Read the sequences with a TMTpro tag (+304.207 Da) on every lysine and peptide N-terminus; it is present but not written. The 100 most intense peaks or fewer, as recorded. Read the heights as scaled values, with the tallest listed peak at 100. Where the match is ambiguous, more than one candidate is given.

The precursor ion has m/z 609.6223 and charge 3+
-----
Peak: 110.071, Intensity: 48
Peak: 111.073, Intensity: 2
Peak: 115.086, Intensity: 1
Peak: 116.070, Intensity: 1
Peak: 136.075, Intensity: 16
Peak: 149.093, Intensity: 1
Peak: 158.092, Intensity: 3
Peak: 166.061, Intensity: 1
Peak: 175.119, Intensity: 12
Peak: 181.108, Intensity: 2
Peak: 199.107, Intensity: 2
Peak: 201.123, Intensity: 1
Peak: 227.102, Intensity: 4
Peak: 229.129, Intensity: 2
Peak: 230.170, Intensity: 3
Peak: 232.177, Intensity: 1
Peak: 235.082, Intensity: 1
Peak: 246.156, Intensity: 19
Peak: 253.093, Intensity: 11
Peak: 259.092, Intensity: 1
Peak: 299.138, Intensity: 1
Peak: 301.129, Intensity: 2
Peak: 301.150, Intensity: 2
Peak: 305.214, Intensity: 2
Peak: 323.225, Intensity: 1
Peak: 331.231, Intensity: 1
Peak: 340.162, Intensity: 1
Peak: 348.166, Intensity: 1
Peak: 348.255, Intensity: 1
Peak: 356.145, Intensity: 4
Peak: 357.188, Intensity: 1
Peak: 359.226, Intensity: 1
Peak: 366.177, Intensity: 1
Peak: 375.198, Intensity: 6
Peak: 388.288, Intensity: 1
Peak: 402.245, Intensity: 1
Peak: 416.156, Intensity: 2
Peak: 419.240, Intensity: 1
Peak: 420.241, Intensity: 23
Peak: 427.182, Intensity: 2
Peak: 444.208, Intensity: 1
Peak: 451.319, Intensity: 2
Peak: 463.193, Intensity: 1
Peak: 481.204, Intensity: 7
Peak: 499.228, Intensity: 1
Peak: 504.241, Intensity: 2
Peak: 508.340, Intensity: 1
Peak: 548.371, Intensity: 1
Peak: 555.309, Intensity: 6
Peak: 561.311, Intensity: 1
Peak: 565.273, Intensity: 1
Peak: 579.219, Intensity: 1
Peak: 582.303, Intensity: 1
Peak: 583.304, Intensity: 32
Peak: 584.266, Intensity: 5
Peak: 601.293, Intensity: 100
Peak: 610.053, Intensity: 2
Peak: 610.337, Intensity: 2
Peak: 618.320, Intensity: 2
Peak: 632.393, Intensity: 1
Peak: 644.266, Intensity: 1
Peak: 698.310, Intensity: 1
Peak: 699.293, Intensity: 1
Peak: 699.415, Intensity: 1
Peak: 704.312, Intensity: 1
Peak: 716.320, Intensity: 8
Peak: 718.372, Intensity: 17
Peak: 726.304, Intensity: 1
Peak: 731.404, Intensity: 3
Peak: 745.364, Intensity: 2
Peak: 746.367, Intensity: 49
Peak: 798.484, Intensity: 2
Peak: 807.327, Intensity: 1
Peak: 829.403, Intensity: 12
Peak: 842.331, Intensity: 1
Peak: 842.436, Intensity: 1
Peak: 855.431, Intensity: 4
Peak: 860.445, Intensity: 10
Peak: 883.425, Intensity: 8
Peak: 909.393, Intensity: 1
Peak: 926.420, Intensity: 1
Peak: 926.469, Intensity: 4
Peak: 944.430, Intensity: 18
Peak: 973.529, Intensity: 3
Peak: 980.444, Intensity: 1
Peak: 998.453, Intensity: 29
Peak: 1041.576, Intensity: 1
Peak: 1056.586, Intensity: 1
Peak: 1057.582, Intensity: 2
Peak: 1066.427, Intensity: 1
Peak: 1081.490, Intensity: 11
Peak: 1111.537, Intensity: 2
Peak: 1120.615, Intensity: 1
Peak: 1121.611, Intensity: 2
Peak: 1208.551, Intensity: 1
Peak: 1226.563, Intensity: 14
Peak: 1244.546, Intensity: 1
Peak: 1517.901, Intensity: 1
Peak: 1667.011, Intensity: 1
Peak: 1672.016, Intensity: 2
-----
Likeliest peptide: DYYHDLDPEEAR
Conf.: very strong
Modified residues: only the fixed ones
Chemical formula: C74[13C]7H116N18[15N]2O28
Mass error: +0.4 ppm
Intensity explained: 86%
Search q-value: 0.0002
Organism: Mus musculus
Neutral mass: 1825.845 Da
Order taken from the database: none
Peak assignments:
ion	m/z
imm(H)	110.071
imm(H) 13C	111.073
imm(Y)	136.075
y1-NH3	158.092
y1	175.119
int PE-CO	199.107
int PE	227.102
y2-NH3	229.129
y2	246.156
int HD	253.093
int EE	259.092
int YH	301.129
y5²⁺	301.150
cleaved tag	305.214
int PEE	356.145
y3-H2O	357.188
int HDL	366.177
y3	375.198
int YHD	416.156
b1	420.241
int PEEA	427.182
int HDLD	481.204
y4	504.241
a2	555.309
int YYHD	579.219
b2	583.304
y5-NH3	584.266
y5	601.293
y6-H2O	698.310
y6-NH3	699.293
y11²⁺	704.312
y6	716.320
a3	718.372
b3	746.367
y7	829.403
a4	855.431
b4	883.425
y8-H2O	926.420
y8	944.430
b5-H2O	980.444
b5	998.453
y9	1081.490
b6	1111.537
b7-H2O	1208.551
b7	1226.563
y10	1244.546

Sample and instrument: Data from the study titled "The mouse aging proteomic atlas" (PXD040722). The sample material stems from Mus musculus. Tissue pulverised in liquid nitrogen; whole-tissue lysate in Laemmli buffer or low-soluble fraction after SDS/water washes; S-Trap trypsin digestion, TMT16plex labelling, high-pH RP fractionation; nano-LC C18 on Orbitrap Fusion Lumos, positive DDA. Experimental condition: strain: C57BL/6J; genotype: wild type; mixed in run: ages 6, 15, 24 and 30 months. Proteolytic enzyme: trypsin. Run on Orbitrap Fusion Lumos.